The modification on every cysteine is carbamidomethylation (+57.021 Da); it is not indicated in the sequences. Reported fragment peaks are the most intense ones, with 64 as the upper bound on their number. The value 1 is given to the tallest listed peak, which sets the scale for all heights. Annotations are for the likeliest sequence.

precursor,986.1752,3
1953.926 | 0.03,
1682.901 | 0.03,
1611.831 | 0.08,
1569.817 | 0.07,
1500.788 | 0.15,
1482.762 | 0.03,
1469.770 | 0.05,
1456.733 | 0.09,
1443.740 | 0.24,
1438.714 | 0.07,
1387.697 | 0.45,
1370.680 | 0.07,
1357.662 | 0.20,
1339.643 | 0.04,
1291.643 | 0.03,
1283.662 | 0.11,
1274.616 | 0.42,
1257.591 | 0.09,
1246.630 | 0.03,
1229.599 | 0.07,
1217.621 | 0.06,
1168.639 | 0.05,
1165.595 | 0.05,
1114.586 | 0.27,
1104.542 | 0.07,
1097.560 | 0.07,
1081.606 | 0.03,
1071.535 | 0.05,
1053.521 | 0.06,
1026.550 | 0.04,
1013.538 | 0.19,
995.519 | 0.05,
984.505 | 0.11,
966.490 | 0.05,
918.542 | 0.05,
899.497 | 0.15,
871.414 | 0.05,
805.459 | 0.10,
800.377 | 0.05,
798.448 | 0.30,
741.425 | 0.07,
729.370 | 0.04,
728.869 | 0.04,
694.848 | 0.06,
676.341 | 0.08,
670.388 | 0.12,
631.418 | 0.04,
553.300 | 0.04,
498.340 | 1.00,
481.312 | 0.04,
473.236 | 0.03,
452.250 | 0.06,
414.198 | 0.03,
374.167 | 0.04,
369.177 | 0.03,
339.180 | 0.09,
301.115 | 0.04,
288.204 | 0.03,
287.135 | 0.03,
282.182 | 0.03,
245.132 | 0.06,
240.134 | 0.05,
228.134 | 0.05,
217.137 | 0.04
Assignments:
ion	m/z
y2	288.204
y4	498.340
y6	670.388
y7	741.425
y8	798.448
y9	899.497
y10	1013.538
y11	1114.586
y12	1274.616
y13	1387.697
y14	1500.788
b7	800.377
b8	871.414
b9	984.505
b10	1071.535
b12	1229.599
b13	1357.662
b14	1456.733
b14^2	728.869
b15	1569.817
b16	1682.901
y4-NH3	481.312
y10-H2O	995.519
y11-NH3	1097.560
y12-NH3	1257.591
y13-NH3	1370.680
y14-H2O	1482.762
b2-H2O	240.134
b3-H2O	369.177
b5-H2O	553.300
b9-H2O	966.490
b10-H2O	1053.521
b13-H2O	1339.643
b14-H2O	1438.714
internal IN	228.134
internal SAQ	287.135
internal NDA	301.115
internal SSAQ	374.167
internal AIND	414.198
b14^2 13C	729.370
Interpretation: EKEAINDALSSAQVILCTNTGAGDPLIR
P(correct): 0.99
Alternative assignments: none close
Modified residues: only the fixed ones | Elemental formula: C124H210N36O45S | Theoretical neutral mass: 2955.4972 Da | Precursor error: +2.2 ppm | Share of listed intensity explained: 77% | Bond coverage: 17 of 27 | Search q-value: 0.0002 | Protein match: Helicase ATP-binding domain-containing protein (LOC112282469, A0A2K1KLE9)

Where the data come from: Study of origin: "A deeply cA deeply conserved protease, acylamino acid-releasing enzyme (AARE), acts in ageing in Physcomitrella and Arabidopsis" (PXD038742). Sample conditions: organism: Physcomitrella patens. Proteins were cut into peptides with trypsin. What were the spectra measured on? Q Exactive.